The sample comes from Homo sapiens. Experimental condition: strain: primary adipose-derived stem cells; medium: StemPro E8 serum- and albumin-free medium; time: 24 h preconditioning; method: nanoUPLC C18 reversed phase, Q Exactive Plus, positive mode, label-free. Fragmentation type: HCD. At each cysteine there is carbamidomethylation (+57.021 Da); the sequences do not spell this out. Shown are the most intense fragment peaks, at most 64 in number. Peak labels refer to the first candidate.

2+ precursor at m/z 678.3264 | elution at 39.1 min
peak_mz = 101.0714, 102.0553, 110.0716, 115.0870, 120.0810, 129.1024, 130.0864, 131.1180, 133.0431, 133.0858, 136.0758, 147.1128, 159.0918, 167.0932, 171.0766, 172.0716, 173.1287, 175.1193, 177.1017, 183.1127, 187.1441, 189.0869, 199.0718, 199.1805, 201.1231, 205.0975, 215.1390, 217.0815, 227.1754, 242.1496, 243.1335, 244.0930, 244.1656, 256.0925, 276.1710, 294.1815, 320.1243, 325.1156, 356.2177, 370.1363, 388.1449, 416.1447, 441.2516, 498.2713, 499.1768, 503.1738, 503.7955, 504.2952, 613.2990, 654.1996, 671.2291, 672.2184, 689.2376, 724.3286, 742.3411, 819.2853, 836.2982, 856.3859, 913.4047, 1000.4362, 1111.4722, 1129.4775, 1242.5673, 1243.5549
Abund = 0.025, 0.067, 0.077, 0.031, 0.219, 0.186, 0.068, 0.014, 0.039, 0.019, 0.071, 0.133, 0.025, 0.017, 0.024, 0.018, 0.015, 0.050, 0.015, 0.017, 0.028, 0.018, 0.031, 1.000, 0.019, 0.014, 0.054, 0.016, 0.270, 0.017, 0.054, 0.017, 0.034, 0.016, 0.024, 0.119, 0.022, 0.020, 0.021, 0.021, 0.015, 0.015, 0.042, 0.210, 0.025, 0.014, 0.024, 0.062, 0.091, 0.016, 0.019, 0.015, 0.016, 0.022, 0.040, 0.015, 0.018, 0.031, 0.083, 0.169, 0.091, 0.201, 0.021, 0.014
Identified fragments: 147.1128: y1+, 294.1815: y2+, 441.2516: y3+, 498.2713: y4+, 613.2990: y5+, 742.3411: y6+, 856.3859: y7+, 913.4047: y8+, 1000.4362: y9+, 1129.4775: y10+, 1242.5673: y11+, 227.1754: b2+, 356.2177: b3+, 129.1024: y1-H2O+, 130.0864: y1-NH3+, 276.1710: y2-H2O+, 724.3286: y6-H2O+, 1111.4722: y10-H2O+, 199.1805: a2+, 172.0716: int(GN), 177.1017: int(GF-CO), 189.0869: int(ES-CO), 199.0718: int(ES-H2O), 205.0975: int(GF), 215.1390: int(IE-CO), 217.0815: int(ES), 243.1335: int(IE), 244.0930: int(NE), 320.1243: int(DGF), 388.1449: int(ESGN), 416.1447: int(GNED), 102.0553: imm E, 120.0810: imm F
Top hit: LIESGNEDGFFK
ID confidence: 0.99
Modifications: none; Chemical formula: C61H90N14O21; Calculated monoisotopic mass: 1354.6405 Da; Error: -1.7 ppm; Share of listed intensity explained: 81%; Backbone bonds with an ion: 11 of 11; Protein: Fibrillin-1 (FBN1, P35555); Observed mass: 1354.638 Da